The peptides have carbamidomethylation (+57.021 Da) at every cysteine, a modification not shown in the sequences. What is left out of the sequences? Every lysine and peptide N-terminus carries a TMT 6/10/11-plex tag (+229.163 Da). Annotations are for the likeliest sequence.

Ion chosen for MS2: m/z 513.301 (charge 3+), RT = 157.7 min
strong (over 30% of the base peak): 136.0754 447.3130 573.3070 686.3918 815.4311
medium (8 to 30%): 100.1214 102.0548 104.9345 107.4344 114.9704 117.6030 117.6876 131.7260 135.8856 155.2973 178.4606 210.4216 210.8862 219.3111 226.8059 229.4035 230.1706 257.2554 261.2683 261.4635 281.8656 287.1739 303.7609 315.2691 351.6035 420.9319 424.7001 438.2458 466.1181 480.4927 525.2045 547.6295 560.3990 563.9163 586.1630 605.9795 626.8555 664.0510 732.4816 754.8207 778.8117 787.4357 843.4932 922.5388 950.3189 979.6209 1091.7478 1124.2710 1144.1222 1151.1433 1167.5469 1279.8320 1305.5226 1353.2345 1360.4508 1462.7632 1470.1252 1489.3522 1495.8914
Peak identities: 447.3130 (y2), 560.3990 (y3), 573.3070 (b3), 686.3918 (b4), 815.4311 (b5), 787.4357 (a5), 102.0548 (imm. E), 136.0754 (imm. Y), 230.1706 (intact tag)
Interpretation: DIDLEYLAK - strong
Mods: only the fixed ones | Monoisotopic mass: 1536.8805 Da | Intensity explained: 33% | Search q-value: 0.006 | Order not fixed by the main ion series: D1-D3, A8-K9

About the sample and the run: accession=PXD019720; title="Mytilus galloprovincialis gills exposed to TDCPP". Organism(s): Mytilus galloprovincialis. The sample: run type: fraction series; material: gills; mixed conditions: control, solvent control (acetone) and TDCPP 10 µg/L at 7 and 28 days; extract: high pH reversed-phase peptide fraction; fraction: fraction 4. Protease: trypsin. Instrument of acquisition: LTQ Orbitrap Elite.